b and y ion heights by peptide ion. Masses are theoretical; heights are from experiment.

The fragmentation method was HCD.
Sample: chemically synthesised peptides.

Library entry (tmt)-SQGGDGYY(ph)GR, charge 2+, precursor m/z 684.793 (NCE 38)
175.119 38 y1
232.140 11 y2
317.202 22 b1
445.261 16 b2
475.170 6 y3
502.282 9 b3
559.304 4 b4
674.331 71 b5
695.255 100 y5
731.352 24 b6
867.303 7 y7
894.415 24 b7
924.325 13 y8
1194.467 11 b9

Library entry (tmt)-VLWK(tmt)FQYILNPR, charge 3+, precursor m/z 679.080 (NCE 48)
175.119 39 y1
272.172 59 y2
329.239 100 b1
386.215 10 y3
442.323 62 b2
493.334 47 b4++
499.299 15 y4
566.868 31 b5++
612.383 12 y5
628.402 16 b3
630.897 62 b6++
704.419 2 y9++
712.429 20 b7++
775.446 12 y6
797.459 4 y10++
854.001 3 y11++
903.505 8 y7
1050.573 15 y8

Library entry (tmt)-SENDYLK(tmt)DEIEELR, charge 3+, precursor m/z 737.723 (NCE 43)
175.119 95 y1
288.203 100 y2
317.202 20 b1
417.246 27 y3
446.245 22 b2
546.288 7 y4
560.288 15 b3
630.854 4 y8++
654.864 9 b7++
659.372 17 y5
675.315 84 b4
712.377 30 b8++
768.927 10 y10++
776.898 25 b9++
788.415 39 y6
826.441 2 y11++
833.440 5 b10++
838.378 23 b5
897.962 5 b11++
903.442 9 y7
951.462 11 b6
962.483 3 b12++
1019.025 2 b13++
1260.700 2 y8

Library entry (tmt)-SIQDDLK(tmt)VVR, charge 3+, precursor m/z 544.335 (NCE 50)
175.119 100 y1
274.187 13 y2
317.202 57 b1
373.256 9 y3
422.303 11 y5++
430.286 32 b2
479.816 9 y6++
558.345 13 b3
629.874 6 b7++
673.372 21 b4
788.399 53 b5
843.598 4 y5
901.483 11 b6
958.625 2 y6
1073.652 4 y7

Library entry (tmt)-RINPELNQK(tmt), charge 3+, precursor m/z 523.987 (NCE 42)
193.639 11 b1++
307.203 24 b3++
355.729 16 b4++
376.276 100 y1
386.271 17 b1
420.250 81 b5++
476.793 17 b6++
499.355 4 b2
504.334 32 y2
533.814 16 b7++
613.398 20 b3
618.377 50 y3
731.461 20 y4
839.494 23 b5
957.557 7 y6
1066.621 6 b7

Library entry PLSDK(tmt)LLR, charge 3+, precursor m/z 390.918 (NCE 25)
175.119 5 y1
211.144 6 b2
379.776 10 y4++
385.734 1 b5++
401.287 1 y3
437.290 5 y5++
480.806 100 y6++
537.348 71 y7++

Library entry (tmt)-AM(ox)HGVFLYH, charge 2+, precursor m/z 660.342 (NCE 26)
156.077 100 y1
301.207 2 b1
319.140 43 y2
321.665 5 b4++
371.199 13 b5++
432.224 9 y3
444.734 50 b6++
448.243 2 b2
501.276 35 b7++
579.293 10 y4
585.302 5 b3
642.323 5 b4
735.382 4 y6
741.392 18 b5
888.460 21 b6
1001.544 49 b7
1164.607 64 b8